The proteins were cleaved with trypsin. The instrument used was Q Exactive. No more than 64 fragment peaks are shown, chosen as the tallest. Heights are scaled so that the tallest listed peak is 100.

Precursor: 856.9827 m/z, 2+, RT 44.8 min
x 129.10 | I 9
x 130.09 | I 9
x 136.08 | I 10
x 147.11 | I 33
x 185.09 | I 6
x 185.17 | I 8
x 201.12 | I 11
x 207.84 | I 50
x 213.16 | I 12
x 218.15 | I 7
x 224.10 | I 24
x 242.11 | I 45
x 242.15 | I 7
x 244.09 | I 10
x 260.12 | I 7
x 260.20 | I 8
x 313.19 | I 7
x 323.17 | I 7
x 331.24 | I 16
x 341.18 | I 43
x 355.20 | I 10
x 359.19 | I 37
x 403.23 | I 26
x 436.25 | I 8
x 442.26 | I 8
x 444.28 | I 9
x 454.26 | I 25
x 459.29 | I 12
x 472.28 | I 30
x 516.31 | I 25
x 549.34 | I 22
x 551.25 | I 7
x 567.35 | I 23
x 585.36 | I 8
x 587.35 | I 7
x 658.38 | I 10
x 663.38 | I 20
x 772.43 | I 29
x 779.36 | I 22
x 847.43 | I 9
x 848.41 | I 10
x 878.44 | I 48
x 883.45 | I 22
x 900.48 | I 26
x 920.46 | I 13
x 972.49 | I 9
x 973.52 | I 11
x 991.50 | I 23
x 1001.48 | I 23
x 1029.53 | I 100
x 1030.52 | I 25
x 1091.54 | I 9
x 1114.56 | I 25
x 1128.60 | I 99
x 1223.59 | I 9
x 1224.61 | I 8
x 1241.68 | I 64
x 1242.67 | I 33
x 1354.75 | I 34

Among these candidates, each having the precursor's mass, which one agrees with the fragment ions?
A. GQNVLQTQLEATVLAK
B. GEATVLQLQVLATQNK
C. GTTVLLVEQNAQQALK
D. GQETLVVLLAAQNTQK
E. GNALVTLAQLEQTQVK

C
In terms of matched b and y ions, the counts are 3 for A, 1 for B, 16 for C, 1 for D and 2 for E.

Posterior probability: 99%
Assignments:
y1-H2O+: 129.10
y1-NH3+: 130.09
y1+: 147.11
VL-CO internal: 185.17
TV internal: 201.12
VL internal: 213.16
b3-H2O+: 242.11
b3+: 260.12
y2+: 260.20
QAL internal: 313.19
y3+: 331.24
b4-H2O+: 341.18
b4+: 359.19
y4-NH3+: 442.26
a5+: 444.28
b5-H2O+: 454.26
y4+: 459.29
b5+: 472.28
b6-H2O+: 567.35
b6+: 585.36
y5+: 587.35
y6+: 658.38
y7+: 772.43
y8-NH3+: 883.45
y8+: 900.48
y9+: 1029.53
y10+: 1128.60
y11+: 1241.68
y12+: 1354.75